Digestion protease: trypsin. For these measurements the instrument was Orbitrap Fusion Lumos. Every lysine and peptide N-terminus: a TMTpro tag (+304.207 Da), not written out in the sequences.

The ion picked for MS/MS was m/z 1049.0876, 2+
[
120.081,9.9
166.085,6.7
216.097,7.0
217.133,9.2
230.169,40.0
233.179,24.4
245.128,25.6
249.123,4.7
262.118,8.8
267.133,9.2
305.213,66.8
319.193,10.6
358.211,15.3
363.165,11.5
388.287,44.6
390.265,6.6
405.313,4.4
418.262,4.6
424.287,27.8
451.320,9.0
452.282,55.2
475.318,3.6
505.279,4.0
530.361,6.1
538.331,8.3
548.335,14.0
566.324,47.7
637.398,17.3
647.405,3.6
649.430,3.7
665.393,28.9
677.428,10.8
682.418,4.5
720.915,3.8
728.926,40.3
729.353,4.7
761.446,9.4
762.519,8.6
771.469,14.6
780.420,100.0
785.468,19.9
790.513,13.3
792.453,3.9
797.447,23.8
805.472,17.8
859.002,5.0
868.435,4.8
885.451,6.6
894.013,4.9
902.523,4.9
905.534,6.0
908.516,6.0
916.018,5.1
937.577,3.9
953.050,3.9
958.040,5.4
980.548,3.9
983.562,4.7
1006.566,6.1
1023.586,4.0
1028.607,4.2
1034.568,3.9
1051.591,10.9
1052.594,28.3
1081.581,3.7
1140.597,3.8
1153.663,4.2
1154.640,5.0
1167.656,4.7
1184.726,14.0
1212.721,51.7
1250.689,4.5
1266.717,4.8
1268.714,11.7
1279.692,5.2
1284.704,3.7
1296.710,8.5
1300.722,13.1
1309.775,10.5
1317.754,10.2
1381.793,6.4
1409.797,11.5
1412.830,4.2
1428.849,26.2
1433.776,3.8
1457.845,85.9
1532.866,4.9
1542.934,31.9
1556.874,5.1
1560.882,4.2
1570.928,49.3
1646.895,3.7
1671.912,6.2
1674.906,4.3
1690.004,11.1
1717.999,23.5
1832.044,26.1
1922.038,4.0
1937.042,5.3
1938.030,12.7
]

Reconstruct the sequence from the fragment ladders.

For the precursor at m/z 1049.0876 in charge state 2+, the neutral mass is 2096.161 Da.

Here is the y series, read from the C-terminus and starting from water plus a proton (19.018):
y1 166.085: +147.067 = F
y2 267.133: +101.048 = T
y 885.451: +618.318 = a stretch that the mass alone does not identify
y 1317.754: +432.303 = K(+304.21)
Gap from the last y ion to MH+: 779.41 = a stretch that the mass alone does not identify

In the b series, reading runs from the N-terminus and begins at a proton (1.007):
b1 452.282: +451.275 = F with the terminal +304.21
b2 566.324: +114.042 = N
b3 665.393: +99.069 = V
b4 780.420: +115.027 = D
b5 1212.721: +432.301 = K(+304.21)
b6 1309.775: +97.054 = P

Across the two ladders, b 1309.775 to the complement of y 267.133: 521.27 = a stretch that the mass alone does not identify

Partial sequence: FNVDKP[521.27 Da]TF.

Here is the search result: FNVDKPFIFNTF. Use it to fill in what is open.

521.27 = FIFN (calculated 521.264)
Whole peptide: calculated 2096.159 Da, measured 2096.161.

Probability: 99%
Assignments:
* 780.420 = b4
* 305.213 = tag ion
* 452.282 = b1
* 1212.721 = b5
* 566.324 = b2
* 728.926 = b7 2+
* 665.393 = b3
* 424.287 = a1
* 785.468 = b8 2+
* 637.398 = a3
* 358.211 = internal PFI
* 1184.726 = a5
* 790.513 = internal KPFI
* 1300.722 = y8-NH3
* 363.165 = y3-H2O
* 677.428 = internal KPF
* 1309.775 = b6
* 1317.754 = y8
* 120.081 = imm(F)
* 761.446 = internal NVDK
* 267.133 = y2
* 538.331 = a2
* 166.085 = y1
* 885.451 = y7
* 958.040 = b11-NH3 2+
* 916.018 = b10 2+
* 859.002 = b9 2+
* 249.123 = y2-H2O
* 505.279 = internal PFIF
* 792.453 = internal DKPF
* 647.405 = internal VDK